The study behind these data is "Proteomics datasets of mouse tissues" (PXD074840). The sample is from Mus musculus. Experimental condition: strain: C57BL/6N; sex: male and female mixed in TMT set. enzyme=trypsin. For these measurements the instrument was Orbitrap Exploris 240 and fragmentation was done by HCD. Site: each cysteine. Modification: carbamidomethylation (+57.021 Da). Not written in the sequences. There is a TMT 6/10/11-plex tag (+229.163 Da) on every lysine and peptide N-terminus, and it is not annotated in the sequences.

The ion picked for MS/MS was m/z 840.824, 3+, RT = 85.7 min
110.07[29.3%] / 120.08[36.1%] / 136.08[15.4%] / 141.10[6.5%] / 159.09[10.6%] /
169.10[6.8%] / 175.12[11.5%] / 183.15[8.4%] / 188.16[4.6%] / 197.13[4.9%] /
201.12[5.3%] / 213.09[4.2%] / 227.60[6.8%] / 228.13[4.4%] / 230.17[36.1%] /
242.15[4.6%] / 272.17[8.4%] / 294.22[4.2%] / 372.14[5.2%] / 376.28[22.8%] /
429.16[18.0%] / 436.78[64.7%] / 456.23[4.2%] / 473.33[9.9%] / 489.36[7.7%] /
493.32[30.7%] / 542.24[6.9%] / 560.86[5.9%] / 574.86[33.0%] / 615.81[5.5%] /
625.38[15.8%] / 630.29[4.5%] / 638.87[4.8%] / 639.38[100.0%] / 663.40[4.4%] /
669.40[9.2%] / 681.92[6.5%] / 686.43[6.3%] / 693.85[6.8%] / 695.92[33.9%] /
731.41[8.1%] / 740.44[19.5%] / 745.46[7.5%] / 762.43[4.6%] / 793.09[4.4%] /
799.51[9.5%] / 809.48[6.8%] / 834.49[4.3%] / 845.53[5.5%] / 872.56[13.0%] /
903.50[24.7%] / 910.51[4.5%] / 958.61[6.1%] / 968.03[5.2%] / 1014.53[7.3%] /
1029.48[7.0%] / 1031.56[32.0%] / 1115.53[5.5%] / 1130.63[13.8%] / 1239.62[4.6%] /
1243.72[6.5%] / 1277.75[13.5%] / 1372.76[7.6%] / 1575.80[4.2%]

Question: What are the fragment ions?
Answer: 175.12 [y1+]; 272.17 [y2+]; 669.40 [y6+]; 740.44 [y7+]; 903.50 [y8+]; 1031.56 [y9+]; 1130.63 [y10+]; 1243.72 [y11+]; 1372.76 [y12+]; 294.22 [b1++]; 872.56 [b4+]; 436.78 [b4++]; 493.32 [b5++]; 574.86 [b6++]; 1277.75 [b7+]; 639.38 [b7++]; 695.92 [b8++]; 745.46 [b9++]; 809.48 [b10++]; 1014.53 [y9-NH3+]; 228.13 [int. VQ]; 136.08 [imm(Y)]; 230.17 [cleaved tag]

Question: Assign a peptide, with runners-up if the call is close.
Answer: KVADLYELVQYAGNIIPR (0.99)